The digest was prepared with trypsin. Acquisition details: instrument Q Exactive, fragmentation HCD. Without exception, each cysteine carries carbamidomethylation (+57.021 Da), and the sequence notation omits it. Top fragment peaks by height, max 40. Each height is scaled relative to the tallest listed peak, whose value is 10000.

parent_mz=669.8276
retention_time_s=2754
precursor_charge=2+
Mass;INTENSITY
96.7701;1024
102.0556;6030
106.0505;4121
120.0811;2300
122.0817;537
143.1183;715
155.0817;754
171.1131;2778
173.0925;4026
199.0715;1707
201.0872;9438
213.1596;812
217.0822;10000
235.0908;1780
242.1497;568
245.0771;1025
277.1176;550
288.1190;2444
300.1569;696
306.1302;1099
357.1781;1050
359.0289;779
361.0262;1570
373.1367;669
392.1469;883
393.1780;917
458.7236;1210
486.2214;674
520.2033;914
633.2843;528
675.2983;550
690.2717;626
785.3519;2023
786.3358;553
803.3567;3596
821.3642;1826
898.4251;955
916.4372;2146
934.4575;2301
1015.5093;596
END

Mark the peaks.
217.0822 -> y2-H2O; 201.0872 -> internal AE; 102.0556 -> imm E; 106.0505 -> y1; 173.0925 -> internal AE-CO; 803.3567 -> b8-H2O; 171.1131 -> b2; 288.1190 -> y3-H2O; 934.4575 -> b9; 120.0811 -> imm F; 916.4372 -> b9-H2O; 821.3642 -> b8; 235.0908 -> y2; 306.1302 -> y3; 357.1781 -> b4; 245.0771 -> internal DE; 392.1469 -> internal DEF; 213.1596 -> internal LV; 143.1183 -> a2; 300.1569 -> internal VAE; 486.2214 -> b5; 373.1367 -> internal GADE; 1015.5093 -> b10-H2O; 242.1497 -> b3; 277.1176 -> internal EF; 633.2843 -> b6

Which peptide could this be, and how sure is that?
* IGADEFSTLVAES (very strong)